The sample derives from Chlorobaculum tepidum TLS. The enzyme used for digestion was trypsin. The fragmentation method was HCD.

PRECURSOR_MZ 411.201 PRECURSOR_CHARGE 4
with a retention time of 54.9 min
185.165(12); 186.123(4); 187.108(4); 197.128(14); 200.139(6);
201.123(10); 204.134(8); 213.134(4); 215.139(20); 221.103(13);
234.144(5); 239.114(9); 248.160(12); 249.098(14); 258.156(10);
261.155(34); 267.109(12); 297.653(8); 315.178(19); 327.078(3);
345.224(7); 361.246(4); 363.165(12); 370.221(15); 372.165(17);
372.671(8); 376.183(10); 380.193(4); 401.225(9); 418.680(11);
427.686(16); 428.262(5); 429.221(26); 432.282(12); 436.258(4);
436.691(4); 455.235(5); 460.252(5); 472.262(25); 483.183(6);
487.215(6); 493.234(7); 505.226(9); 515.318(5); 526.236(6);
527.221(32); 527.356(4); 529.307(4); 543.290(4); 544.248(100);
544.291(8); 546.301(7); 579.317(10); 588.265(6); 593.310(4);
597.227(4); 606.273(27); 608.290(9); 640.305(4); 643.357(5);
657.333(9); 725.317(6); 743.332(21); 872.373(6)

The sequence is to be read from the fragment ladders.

The 4+ precursor at m/z 411.201 corresponds to a neutral mass of 1640.775 Da.

Reading the y ions from the C-terminus, with water plus a proton (19.018) as the start:
y2 204.134: +185.116 = a gap that fits G + K (order open)
y3 261.155: +57.021 = G
y4 376.183: +115.028 = D
y5 505.226: +129.043 = E
y6 606.273: +101.047 = T
y7 743.332: +137.059 = H
y8 872.373: +129.041 = E
Last y ion to whole peptide (MH+): 769.41 = a gap, not read here

b ladder (N-terminus first), start = proton (1.007):
b2 258.156: +257.149 = a gap that fits E + K, or R + T (order open)
b3 315.178: +57.022 = G
b4 429.221: +114.043 = N
b5 544.248: +115.027 = D
b6 657.333: +113.085 = L/I

From b 657.333, y 872.373 and the neutral mass: 113.08 = L/I

These steps get as far as [gap 257.149]GNDLLEHTEDG[gap 185.116], leaving the gaps open. Each L may be isoleucine.

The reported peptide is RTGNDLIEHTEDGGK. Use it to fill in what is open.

- RT: calculated 257.149, observed 257.149
- GK: calculated 185.116, observed 185.116
The whole peptide comes to 1640.775 Da, against 1640.775 measured.

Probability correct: 99%
Assigned peaks:
186.123,y2-H2O
187.108,y2-NH3
204.134,y2
221.103,int. HT-H2O
239.114,int. HT
249.098,int. EH-H2O
258.156,b2
261.155,y3
267.109,int. EH
315.178,b3
363.165,y7-H2O++
376.183,y4
380.193,int. IEH
401.225,a4
427.686,y8-H2O++
429.221,b4
436.691,y8++
483.183,int. HTED
487.215,y5-H2O
493.234,y9++
505.226,y5
526.236,b5-H2O
527.221,b5-NH3
544.248,b5
588.265,y6-H2O
606.273,y6
640.305,b6-NH3
657.333,b6
725.317,y7-H2O
743.332,y7
872.373,y8